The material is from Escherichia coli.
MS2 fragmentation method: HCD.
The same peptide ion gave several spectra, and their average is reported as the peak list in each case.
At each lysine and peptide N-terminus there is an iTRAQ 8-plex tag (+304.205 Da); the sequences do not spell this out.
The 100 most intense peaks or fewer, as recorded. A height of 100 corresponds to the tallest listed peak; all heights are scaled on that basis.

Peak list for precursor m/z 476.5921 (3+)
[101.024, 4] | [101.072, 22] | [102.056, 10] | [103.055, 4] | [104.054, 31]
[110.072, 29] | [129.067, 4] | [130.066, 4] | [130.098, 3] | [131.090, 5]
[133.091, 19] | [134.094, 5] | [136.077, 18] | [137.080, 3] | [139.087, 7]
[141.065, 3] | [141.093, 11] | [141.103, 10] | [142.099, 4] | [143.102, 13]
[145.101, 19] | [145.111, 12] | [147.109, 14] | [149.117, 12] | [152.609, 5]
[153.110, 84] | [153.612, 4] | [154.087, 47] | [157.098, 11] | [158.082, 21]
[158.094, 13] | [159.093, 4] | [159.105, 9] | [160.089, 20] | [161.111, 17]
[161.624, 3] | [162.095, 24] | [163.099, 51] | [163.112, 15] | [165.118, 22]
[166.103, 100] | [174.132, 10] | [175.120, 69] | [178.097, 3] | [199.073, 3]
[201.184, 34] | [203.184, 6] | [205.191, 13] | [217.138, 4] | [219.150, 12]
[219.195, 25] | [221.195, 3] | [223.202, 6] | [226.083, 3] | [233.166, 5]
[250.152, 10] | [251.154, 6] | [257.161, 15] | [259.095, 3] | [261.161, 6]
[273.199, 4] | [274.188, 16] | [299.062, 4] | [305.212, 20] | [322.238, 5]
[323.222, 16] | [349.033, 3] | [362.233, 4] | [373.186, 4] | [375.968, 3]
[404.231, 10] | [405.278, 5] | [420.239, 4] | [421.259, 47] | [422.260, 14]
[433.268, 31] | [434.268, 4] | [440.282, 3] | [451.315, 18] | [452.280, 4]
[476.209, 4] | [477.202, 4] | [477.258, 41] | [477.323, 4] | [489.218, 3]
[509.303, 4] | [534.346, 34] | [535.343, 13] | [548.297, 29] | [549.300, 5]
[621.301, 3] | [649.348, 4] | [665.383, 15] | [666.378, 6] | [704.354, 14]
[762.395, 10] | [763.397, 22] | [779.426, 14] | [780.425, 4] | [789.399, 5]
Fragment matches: 175.120 y1, 274.188 y2, 421.259 y3, 534.346 y4, 665.383 y5, 779.426 y6, 433.268 b1, 548.297 b2, 649.348 b3, 763.397 b4, 158.094 y1-NH3, 257.161 y2-NH3, 404.231 y3-NH3, 762.395 y6-NH3, 405.278 a1, 101.072 Imm-Q, 104.054 Imm-M, 305.212 cleaved tag, 422.260 y3 13C, 434.268 b1 13C, 535.343 y4 13C, 549.300 b2 13C, 666.378 y5 13C, 780.425 y6 13C
Proposed sequence: QDTNMLFVR (0.99)
Modified residues: only the fixed ones | Chemical formula: C55[13C]7H102N17[15N]O18S | Matched intensity: 32% | Protein: Low specificity L-threonine aldolase (ltaE, P75823) | Position in protein: 273-281 | Species: Escherichia coli | Order not shown by the fragments: none